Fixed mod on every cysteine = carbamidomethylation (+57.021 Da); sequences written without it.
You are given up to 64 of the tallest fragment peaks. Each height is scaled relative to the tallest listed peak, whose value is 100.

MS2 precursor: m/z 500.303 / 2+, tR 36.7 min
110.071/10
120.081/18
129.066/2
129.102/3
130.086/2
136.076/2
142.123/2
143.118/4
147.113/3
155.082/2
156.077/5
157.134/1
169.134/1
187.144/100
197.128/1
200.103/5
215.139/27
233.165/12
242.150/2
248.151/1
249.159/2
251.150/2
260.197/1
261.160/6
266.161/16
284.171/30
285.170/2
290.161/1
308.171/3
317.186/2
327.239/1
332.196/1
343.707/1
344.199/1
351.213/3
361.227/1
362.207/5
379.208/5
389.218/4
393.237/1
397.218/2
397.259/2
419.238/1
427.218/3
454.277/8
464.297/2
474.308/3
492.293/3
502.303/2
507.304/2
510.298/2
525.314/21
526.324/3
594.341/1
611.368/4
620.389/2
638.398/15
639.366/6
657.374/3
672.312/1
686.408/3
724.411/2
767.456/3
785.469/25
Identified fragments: y1 147.113; y2 284.171; y3 397.259; y4 454.277; y5 525.314; y6 638.398; y7 785.469; y7(2+) 393.237; b2 215.139; b3 362.207; y1-18 129.102; y1-17 130.086; y2-18 266.161; b2-18 197.128; b3-18 344.199; a2 187.144; int. AG 129.066; int. LF-28 233.165; int. LAG 242.150; int. IH 251.150; int. LF 261.160; int. GIH 308.171; int. FLA 332.196; int. AGIH 379.208; int. FLAG 389.218; imm H 110.071; imm F 120.081
Proposed peptide: TLFLAGIHK (very strong, 99%)
Modified residues: none | Chemical formula: C48H78N12O11 | Intensity explained: 79% | Bonds covered: 7 of 8 | Measured neutral mass: 998.591 Da | Residues whose order the peaks leave open: T1-L2

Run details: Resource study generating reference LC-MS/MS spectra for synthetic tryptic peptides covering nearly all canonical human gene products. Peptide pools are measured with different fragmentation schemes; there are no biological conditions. Experimental condition: run type: standard. MS/MS fragmentation: HCD. No biological sample was used; the peptides were synthesised.